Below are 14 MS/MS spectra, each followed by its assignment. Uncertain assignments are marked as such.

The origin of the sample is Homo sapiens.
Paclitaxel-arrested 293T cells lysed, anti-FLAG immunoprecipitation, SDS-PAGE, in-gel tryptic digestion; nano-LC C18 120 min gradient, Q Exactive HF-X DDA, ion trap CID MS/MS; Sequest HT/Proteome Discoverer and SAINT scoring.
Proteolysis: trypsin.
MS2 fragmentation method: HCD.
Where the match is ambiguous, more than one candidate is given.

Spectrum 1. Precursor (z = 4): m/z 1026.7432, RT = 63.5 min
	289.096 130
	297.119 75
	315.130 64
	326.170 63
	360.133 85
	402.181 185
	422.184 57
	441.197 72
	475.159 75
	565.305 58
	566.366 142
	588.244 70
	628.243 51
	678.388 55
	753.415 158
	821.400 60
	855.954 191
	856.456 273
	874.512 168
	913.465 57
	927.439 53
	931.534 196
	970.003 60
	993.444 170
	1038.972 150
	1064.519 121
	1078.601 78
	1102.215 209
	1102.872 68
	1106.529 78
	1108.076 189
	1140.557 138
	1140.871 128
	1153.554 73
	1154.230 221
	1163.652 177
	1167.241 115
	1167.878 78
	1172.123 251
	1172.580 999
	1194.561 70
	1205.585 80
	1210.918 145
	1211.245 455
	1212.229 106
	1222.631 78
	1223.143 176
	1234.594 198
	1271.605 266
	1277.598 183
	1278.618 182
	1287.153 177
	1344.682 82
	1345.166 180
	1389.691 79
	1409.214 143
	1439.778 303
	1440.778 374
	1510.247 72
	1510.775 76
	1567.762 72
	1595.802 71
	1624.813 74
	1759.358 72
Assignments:
  565.305 y_4
  678.388 y_5
  874.512 y_7
  931.534 y_8
  1078.601 y_9
  1439.778 y_12
  855.954 y_14^2
  913.465 y_15^2
  970.003 y_16^2
  1108.076 y_18^2
  1172.123 y_20^2
  1222.631 y_21^2
  1287.153 y_22^2
  1344.682 y_23^2
  1064.519 y_27^3
  1102.215 y_28^3
  1140.557 y_29^3
  1211.245 y_31^3
  1277.598 y_33^3
  402.181 b_3
  588.244 b_5
  1278.618 y_22-17^2
  315.130 internal-QAD
  326.170 internal-PDL
  360.133 internal-C[Carbamidomethyl]QA
  441.197 internal-DPDL
  475.159 internal-C[Carbamidomethyl]QAD
  856.456 y_14^2+i
  1223.143 y_21^2+i
  1440.778 y_12+i
Call: LC[Carbamidomethyl]QADPDLDSDK[Carboxymethyl]DETGAYLIDRDPTYFGPVLNYLR
Estimated confidence: 35%

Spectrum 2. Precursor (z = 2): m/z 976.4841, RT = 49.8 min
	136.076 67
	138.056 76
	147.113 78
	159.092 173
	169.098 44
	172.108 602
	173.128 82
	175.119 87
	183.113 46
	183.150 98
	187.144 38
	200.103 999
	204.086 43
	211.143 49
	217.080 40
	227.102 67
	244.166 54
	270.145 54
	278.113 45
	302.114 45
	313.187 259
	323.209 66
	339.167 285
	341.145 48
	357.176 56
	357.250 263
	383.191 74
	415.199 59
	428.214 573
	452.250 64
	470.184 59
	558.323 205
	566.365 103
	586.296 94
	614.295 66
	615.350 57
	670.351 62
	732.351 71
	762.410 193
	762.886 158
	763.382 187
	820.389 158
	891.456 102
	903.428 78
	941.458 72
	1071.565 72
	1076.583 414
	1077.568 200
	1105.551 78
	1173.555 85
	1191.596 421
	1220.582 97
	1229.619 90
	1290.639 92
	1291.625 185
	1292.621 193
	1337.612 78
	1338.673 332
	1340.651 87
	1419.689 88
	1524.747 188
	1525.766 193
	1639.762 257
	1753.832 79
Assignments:
  147.113 y_1
  357.250 y_3
  615.350 y_6
  762.410 y_7
  891.456 y_8
  1076.583 y_10
  1191.596 y_11
  1338.673 y_12
  1524.747 y_13
  762.886 y_13^2
  1639.762 y_14
  820.389 y_14^2
  200.103 b_2
  313.187 b_3
  428.214 b_4
  614.295 b_5
  1337.612 b_11
  903.428 b_16^2
  172.108 a_2
  586.296 a_5
  183.150 internal-PI-28
  211.143 internal-PI
  302.114 internal-DW
  415.199 internal-IDW
  159.092 Imm-W
  763.382 y_13^2+i
Call: [Carbamidomethyl]-AAIDWFDGKEFSGNPIK
Estimated confidence: 70%

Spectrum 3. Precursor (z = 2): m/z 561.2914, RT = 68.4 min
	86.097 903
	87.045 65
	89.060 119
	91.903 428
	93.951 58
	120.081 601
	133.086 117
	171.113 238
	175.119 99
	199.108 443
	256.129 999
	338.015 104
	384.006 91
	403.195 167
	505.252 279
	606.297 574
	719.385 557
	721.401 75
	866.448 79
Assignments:
  175.119 y_1
  505.252 y_4
  606.297 y_5
  719.385 y_6
  866.448 y_7
  199.108 b_2
  256.129 b_3
  403.195 b_4
  171.113 a_2
  86.097 Imm-L/I
  120.081 Imm-F
Call: [Formyl]-GIGFLTSGWR
Estimated confidence: 85%
Elemental formula: C52H76N14O14; Calculated monoisotopic mass: 1120.5665 Da; Explained intensity: 82%; Cleavages seen: 6 of 9; Source protein: Large ribosomal subunit protein mL41 (MRPL41, Q8IXM3); Residues whose order the peaks leave open: G1-I2, S7-W9

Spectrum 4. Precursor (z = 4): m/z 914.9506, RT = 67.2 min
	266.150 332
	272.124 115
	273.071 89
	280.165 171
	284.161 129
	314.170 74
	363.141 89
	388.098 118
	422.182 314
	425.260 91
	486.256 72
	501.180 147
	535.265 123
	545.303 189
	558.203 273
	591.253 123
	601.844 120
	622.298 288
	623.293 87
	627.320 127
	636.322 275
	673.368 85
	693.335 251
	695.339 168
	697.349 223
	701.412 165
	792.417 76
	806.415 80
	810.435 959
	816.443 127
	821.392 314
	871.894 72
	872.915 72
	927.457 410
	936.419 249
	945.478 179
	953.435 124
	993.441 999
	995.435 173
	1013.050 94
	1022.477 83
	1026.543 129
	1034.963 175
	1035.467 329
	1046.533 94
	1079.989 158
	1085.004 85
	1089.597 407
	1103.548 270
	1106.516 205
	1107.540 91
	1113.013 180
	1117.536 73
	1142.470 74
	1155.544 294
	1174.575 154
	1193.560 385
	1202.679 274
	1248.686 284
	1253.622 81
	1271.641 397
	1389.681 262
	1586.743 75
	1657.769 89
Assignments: -
Call: unknown

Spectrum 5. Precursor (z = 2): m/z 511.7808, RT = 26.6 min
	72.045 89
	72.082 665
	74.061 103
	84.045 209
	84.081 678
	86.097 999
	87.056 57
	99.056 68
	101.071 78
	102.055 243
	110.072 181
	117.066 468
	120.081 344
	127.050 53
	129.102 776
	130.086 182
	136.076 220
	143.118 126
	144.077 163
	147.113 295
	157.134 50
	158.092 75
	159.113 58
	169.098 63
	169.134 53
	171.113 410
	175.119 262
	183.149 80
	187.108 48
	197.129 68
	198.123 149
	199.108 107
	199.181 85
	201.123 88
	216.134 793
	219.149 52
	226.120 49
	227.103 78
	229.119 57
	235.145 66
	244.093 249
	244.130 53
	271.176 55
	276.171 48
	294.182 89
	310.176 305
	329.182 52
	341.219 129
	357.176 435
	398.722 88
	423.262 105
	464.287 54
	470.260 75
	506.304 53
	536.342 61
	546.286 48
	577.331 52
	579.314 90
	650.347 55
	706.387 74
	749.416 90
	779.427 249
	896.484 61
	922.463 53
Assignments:
  147.113 y_1
  310.176 y_2
  423.262 y_3
  536.342 y_4
  779.427 y_6
  244.130 b_2
  129.102 y_1-18
  130.086 y_1-17
  226.120 b_2-18
  117.066 a_1
  216.134 a_2
  357.176 internal-NEL
  470.260 internal-NELI
  72.082 Imm-V
  84.045 Imm-E-18
  84.081 Imm-K-17
  86.097 Imm-L/I
  87.056 Imm-N
  102.055 Imm-E
  136.076 Imm-Y
Call: [Carbamidomethyl]-SVNELIYK
Estimated confidence: 70%

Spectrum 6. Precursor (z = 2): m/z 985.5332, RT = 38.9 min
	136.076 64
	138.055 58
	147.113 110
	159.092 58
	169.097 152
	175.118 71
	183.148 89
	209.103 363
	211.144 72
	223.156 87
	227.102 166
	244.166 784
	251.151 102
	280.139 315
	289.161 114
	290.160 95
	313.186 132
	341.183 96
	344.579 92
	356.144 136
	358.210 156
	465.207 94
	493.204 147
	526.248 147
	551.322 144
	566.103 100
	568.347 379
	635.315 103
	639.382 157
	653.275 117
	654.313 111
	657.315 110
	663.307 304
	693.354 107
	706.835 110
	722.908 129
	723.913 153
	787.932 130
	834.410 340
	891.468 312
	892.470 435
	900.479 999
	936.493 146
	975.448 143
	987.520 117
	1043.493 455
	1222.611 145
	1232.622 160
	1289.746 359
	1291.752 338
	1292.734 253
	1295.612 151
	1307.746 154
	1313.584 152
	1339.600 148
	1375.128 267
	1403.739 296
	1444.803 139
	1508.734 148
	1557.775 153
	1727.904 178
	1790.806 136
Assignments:
  147.113 y_1
  244.166 y_2
  358.210 y_3
  568.347 y_5
  639.382 y_6
  1307.746 y_12
  1444.803 y_13
  722.908 y_13^2
  900.479 y_16^2
  526.248 b_5
  663.307 b_6
  341.183 y_3-17
  551.322 y_5-17
  1289.746 y_12-18
  891.468 y_16-18^2
  635.315 a_6
  356.144 internal-PEE
  465.207 internal-EHPT
  493.204 internal-PEEH
Call: VAPEEHPTLLTE[Methyl]APLNPK
Estimated confidence: 35%

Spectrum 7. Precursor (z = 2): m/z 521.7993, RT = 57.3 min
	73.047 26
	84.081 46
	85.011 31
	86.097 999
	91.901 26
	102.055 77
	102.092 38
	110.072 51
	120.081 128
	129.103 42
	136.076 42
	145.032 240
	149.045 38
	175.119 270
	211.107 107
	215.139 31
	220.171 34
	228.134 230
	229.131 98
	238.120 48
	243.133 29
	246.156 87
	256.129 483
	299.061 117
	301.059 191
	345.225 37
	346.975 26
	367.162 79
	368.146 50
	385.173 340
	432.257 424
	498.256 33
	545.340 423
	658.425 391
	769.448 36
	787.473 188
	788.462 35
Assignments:
  175.119 y_1
  246.156 y_2
  345.225 y_3
  432.257 y_4
  545.340 y_5
  658.425 y_6
  787.473 y_7
  256.129 b_2
  385.173 b_3
  498.256 b_4
  229.131 y_2-17
  238.120 b_2-18
  367.162 b_3-18
  368.146 b_3-17
  228.134 a_2
  215.139 internal-LE-28
  243.133 internal-LE
  86.097 Imm-L/I
  102.055 Imm-E
Call: [Formyl]-NLELLSVAR
Estimated confidence: 75%

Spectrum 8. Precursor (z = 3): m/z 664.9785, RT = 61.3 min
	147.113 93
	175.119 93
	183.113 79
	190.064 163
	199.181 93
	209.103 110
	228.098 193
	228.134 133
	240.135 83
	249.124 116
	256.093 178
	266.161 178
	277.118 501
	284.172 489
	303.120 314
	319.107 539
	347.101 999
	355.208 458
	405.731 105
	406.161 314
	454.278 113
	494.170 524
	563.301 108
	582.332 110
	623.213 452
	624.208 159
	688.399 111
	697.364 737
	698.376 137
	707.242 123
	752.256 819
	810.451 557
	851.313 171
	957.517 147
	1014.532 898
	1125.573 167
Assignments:
  147.113 y_1
  284.172 y_2
  355.208 y_3
  454.278 y_4
  582.332 y_5
  697.364 y_6
  810.451 y_7
  405.731 y_7^2
  957.517 y_8
  1014.532 y_9
  347.101 b_2
  494.170 b_3
  623.213 b_4
  752.256 b_5
  266.161 y_2-18
  1125.573 y_10-17
  190.064 a_1
  319.107 a_2
  209.103 internal-AH
  228.134 internal-VQ
  249.124 internal-EF-28
  277.118 internal-EF
  406.161 internal-EFE
Call: [Carbamidomethyl]-C[Carbamidomethyl]EFEEVQGFLDQVAHK
Estimated confidence: 75%

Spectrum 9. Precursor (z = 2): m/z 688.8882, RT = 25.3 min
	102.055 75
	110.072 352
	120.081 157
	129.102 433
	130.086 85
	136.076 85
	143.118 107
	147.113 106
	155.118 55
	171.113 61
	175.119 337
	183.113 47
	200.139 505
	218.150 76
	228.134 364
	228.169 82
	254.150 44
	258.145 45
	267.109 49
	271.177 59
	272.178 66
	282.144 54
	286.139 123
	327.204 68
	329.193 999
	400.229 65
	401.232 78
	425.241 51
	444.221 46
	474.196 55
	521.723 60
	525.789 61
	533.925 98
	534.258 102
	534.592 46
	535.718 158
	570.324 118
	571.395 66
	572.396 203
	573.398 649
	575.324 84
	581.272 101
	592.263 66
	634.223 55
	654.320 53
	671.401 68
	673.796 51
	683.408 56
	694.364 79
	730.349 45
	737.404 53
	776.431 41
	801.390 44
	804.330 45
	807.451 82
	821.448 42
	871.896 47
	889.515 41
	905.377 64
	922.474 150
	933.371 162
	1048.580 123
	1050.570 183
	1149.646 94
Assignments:
  175.119 y_1
  329.193 y_3
  444.221 y_4
  694.364 y_6
  807.451 y_7
  922.474 y_8
  1050.570 y_9
  525.789 y_9^2
  1149.646 y_10
  575.324 y_10^2
  228.134 b_2
  327.204 b_3
  570.324 b_5
  683.408 b_6
  1048.580 b_9
  200.139 a_2
  228.169 internal-VK
  110.072 Imm-H
Call: [Carbamidomethyl]-GIVKDIIHDPGR
Estimated confidence: 60%

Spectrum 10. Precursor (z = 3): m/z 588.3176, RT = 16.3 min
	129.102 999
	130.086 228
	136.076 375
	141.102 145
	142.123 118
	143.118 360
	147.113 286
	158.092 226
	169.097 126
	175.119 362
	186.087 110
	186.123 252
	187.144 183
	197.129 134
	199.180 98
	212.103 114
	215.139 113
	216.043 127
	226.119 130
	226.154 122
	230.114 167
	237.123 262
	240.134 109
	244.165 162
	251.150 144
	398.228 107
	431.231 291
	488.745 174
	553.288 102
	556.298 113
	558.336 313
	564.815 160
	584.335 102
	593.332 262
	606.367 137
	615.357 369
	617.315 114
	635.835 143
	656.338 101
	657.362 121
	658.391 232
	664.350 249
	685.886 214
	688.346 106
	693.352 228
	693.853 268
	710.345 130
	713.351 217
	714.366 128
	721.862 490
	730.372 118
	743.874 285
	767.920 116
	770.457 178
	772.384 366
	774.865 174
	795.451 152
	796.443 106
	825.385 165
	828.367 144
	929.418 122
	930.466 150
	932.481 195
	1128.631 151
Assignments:
  147.113 y_1
  658.391 y_6
  795.451 y_7
  398.228 y_7^2
  1128.631 y_10
  564.815 y_10^2
  685.886 y_12^2
  230.114 b_3
  553.288 b_10^2
  688.346 b_13^2
  129.102 y_1-18
  130.086 y_1-17
  584.335 y_5-17
  556.298 y_10-17^2
  212.103 b_3-18
  617.315 b_6-18
  714.366 b_7-18
  743.874 b_14-17^2
  136.076 Imm-Y
Call: GATYGK[Carbamidomethyl]PVHHGVNQLK
Estimated confidence: 35%

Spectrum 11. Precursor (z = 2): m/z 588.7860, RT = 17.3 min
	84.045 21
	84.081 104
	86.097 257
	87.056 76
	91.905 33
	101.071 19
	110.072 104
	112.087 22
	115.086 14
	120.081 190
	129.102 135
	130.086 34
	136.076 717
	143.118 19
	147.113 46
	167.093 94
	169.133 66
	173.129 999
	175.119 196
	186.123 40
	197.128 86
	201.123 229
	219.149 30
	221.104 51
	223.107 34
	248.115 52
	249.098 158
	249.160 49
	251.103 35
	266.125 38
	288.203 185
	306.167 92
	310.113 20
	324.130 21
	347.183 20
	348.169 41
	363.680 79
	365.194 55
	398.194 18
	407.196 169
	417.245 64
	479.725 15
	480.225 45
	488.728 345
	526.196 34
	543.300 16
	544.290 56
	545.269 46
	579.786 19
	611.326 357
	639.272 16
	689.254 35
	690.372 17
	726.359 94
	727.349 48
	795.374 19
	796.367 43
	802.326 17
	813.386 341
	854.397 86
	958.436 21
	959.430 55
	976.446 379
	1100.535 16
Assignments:
  175.119 y_1
  288.203 y_2
  417.245 y_3
  611.326 y_4
  306.167 y_4^2
  726.359 y_5
  363.680 y_5^2
  813.386 y_6
  407.196 y_6^2
  976.446 y_7
  488.728 y_7^2
  545.269 y_8^2
  201.123 b_2
  795.374 y_6-18
  398.194 y_6-18^2
  958.436 y_7-18
  959.430 y_7-17
  479.725 y_7-18^2
  173.129 a_2
  579.786 parent-18^2
  223.107 internal-YS-28
  251.103 internal-YS
  310.113 internal-DH[Carbamidomethyl]
  324.130 internal-H[Carbamidomethyl]E
  84.045 Imm-E-18
  86.097 Imm-L/I
  110.072 Imm-H
  112.087 Imm-R-17
  136.076 Imm-Y
Call: SLYSDH[Carbamidomethyl]ELR
Estimated confidence: 75%

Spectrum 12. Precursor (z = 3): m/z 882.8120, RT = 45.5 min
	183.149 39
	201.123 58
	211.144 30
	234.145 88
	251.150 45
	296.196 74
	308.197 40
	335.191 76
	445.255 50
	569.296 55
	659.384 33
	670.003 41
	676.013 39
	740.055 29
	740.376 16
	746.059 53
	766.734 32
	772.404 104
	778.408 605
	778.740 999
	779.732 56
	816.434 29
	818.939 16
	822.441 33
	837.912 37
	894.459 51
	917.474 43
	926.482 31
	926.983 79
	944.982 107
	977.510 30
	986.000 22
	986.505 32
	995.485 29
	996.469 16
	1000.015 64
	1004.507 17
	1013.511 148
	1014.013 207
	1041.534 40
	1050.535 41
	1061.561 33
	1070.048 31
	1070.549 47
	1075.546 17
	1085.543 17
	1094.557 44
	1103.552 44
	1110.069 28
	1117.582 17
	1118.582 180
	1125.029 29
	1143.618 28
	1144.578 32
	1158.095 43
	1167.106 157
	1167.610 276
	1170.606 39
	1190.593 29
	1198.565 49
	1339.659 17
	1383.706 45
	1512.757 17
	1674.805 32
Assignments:
  234.145 y_2
  335.191 y_3
  569.296 y_5
  1383.706 y_12
  1674.805 y_14
  837.912 y_14^2
  894.459 y_15^2
  944.982 y_16^2
  1013.511 y_17^2
  1070.048 y_18^2
  1118.582 y_19^2
  1167.106 y_20^2
  778.408 y_20^3
  201.123 b_2
  1004.507 y_17-18^2
  1110.069 y_19-17^2
  1158.095 y_20-18^2
  296.196 b_3-18
  308.197 internal-LPP
  445.255 internal-PPIH
  659.384 internal-PPIHTL
  778.740 y_20^3+i
  1014.013 y_17^2+i
  1070.549 y_18^2+i
  1167.610 y_20^2+i
Call: LSLPPIHTLYQPR[Dimethyl]FGNSQSFTSK
Estimated confidence: 80%

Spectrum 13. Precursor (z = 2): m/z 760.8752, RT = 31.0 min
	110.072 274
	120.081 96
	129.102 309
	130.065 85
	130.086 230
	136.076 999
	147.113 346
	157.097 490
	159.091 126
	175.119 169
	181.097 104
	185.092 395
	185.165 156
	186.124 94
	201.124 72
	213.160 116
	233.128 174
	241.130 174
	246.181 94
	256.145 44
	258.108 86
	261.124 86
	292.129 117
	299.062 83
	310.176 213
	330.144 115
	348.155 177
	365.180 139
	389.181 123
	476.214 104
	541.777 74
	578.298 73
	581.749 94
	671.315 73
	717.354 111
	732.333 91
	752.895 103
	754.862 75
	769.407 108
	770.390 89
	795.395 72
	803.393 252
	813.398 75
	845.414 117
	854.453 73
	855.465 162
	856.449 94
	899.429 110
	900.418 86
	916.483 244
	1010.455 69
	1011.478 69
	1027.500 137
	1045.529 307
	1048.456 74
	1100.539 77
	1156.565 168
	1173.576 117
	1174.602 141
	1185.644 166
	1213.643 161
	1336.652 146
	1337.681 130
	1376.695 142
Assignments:
  147.113 y_1
  246.181 y_2
  916.483 y_7
  1045.529 y_8
  1173.576 y_9
  1336.652 y_10
  717.354 y_11^2
  185.092 b_2
  348.155 b_3
  476.214 b_4
  581.749 b_9^2
  129.102 y_1-18
  130.086 y_1-17
  1156.565 y_9-17
  578.298 y_9-18^2
  330.144 b_3-18
  157.097 a_2
  185.165 internal-LV-28
  213.160 internal-LV
  233.128 internal-PY-28
  258.108 internal-QE
  261.124 internal-PY
  292.129 internal-YQ
  389.181 internal-PYQ
  110.072 Imm-H
  120.081 Imm-F
  136.076 Imm-Y
Call: SPYQEFTDH[Carbamidomethyl]LVK
Estimated confidence: 55%
Next best: SPYQEFTD[Carbamidomethyl]HLVK [20%]
Localization is not certain.

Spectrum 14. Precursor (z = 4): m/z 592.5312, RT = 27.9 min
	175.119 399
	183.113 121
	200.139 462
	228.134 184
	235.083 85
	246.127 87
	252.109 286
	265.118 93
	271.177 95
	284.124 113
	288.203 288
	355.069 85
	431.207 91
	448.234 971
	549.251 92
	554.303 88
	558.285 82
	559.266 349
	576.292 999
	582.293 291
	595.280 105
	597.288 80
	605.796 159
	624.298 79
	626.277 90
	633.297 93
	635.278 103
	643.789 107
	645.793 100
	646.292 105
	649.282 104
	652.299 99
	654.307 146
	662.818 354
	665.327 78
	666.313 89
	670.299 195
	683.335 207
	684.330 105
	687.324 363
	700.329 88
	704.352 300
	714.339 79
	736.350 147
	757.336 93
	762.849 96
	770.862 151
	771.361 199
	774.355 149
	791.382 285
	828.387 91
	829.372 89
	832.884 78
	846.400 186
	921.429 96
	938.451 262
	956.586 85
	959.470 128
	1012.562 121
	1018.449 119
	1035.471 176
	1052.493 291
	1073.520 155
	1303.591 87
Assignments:
  175.119 y_1
  288.203 y_2
  448.234 y_3
  576.292 y_4
  704.352 y_5
  791.382 y_6
  938.451 y_7
  1052.493 y_8
  595.280 y_9^2
  1303.591 y_10
  652.299 y_10^2
  271.177 y_2-17
  431.207 y_3-17
  558.285 y_4-18
  559.266 y_4-17
  774.355 y_6-17
  921.429 y_7-17
  1035.471 y_8-17
  643.789 y_10-17^2
  700.329 y_11-17^2
  200.139 internal-IN-28
  228.134 internal-IN
  252.109 internal-NH
  265.118 internal-TY
Call: [Carbamidomethyl]-NLAMEATYINHNFSQQC[Carbamidomethyl]LR
Estimated confidence: 30%
Next best: NLAM[Carbamidomethyl]EATYINHNFSQQC[Carbamidomethyl]LR [20%]; NLAME[Carbamidomethyl]ATYINHNFSQQC[Carbamidomethyl]LR [15%]
Localization is not certain.